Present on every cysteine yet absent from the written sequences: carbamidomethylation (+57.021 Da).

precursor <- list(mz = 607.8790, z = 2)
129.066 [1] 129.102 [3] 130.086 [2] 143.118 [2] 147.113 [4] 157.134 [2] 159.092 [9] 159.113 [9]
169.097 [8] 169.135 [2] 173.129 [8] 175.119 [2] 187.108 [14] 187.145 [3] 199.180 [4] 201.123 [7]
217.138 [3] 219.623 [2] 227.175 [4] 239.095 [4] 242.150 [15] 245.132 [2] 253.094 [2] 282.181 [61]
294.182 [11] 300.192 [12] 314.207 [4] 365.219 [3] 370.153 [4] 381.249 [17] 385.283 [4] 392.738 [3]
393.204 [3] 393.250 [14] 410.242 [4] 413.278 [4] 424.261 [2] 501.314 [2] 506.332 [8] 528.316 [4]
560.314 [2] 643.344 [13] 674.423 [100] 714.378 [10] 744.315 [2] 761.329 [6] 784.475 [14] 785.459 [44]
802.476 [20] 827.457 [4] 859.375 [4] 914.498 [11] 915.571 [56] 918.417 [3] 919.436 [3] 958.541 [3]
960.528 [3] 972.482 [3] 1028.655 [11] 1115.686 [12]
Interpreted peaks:
* 147.113 = y1
* 294.182 = y2
* 393.250 = y3
* 506.332 = y4
* 674.423 = y6
* 802.476 = y7
* 915.571 = y8
* 1028.655 = y9
* 1115.686 = y10
* 187.108 = b2
* 300.192 = b3
* 413.278 = b4
* 129.102 = y1-H2O
* 130.086 = y1-NH3
* 785.459 = y7-NH3
* 169.097 = b2-H2O
* 282.181 = b3-H2O
* 159.113 = a2
* 385.283 = a4
* 173.129 = SI-CO internal
* 199.180 = IL-CO internal
* 201.123 = SI internal
* 227.175 = IL internal
* 242.150 = LQ internal
* 314.207 = SIL internal
* 381.249 = PAIV internal
* 410.242 = LQPA internal
* 528.316 = PAIVF internal
Best match: VSILQPAIVFK (0.99)
Chemical formula: C59H99N13O14
Error: +0.0 ppm
Matched intensity: 78%
Protein match: Prostaglandin reductase 1 (LOC113508103, A0A7E5X136)
Residues: 279-289
Organism: Trichoplusia ni
Measured neutral mass: 1213.743 Da

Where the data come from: The study's record names Spodoptera frugiperda and Trichoplusia ni. Digestion enzyme: trypsin. Peaks come from MaxQuant's processed lists, in which most multiply charged fragments are given as 1+.